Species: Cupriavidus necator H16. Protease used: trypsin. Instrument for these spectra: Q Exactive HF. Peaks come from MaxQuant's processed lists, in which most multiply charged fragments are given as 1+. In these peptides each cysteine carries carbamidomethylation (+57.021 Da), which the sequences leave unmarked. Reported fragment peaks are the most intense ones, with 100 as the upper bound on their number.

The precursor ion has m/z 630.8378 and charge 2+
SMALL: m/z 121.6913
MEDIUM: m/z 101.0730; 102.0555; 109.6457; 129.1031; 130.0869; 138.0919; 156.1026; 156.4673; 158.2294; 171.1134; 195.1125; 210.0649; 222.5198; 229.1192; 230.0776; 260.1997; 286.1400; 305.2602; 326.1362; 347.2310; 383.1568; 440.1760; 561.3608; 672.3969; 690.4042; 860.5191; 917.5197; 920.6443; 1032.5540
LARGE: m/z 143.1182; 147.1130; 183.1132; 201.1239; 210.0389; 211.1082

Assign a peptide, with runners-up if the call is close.
EVDGGLETLSLK [firm, 99%]

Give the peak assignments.
102.0555: a1
129.1031: y1-H2O
130.0869: y1-NH3
143.1182: int GL-CO
147.1130: y1
171.1134: int GL
201.1239: a2
211.1082: b2-H2O
229.1192: b2
230.0776: int DGG
260.1997: y2
326.1362: b3-H2O
347.2310: y3
383.1568: b4-H2O
440.1760: b5-H2O
561.3608: y5
672.3969: y6-H2O
690.4042: y6
860.5191: y8
917.5197: y9
1032.5540: y10

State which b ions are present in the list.
b2.